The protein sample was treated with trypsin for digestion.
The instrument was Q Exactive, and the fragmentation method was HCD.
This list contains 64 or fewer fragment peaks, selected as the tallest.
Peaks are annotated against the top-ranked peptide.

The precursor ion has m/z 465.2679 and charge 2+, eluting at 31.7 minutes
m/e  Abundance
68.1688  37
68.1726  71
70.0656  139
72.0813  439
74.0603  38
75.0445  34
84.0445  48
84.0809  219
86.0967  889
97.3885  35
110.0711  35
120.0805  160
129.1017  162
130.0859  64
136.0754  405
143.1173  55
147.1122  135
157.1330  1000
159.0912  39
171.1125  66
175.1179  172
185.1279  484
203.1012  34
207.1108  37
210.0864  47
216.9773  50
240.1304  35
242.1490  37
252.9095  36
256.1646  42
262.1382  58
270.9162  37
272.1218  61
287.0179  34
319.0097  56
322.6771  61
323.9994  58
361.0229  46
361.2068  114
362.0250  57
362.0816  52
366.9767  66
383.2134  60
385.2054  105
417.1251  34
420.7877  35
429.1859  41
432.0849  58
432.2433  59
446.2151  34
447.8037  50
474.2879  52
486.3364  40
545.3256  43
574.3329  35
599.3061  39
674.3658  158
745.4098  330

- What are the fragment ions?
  {"y1 +K": 147.1122, "y2 +D": 262.1382, "y3 +V": 361.2068, "y4 +I": 474.2879, "y6 +AE": 674.3658, "y7 +A": 745.4098, "b2 +AL": 185.1279, "b3 +A": 256.1646, "y1-H2O": 129.1017, "y1-NH3": 130.0859, "a2": 157.1330, "int(AAE)": 272.1218, "int(LAAE)": 385.2054, "immonium V": 72.0813, "immonium E-H2O": 84.0445, "immonium K-NH3": 84.0809, "immonium L/I": 86.0967}

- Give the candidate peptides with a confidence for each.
  ALAAEIVDK, 95%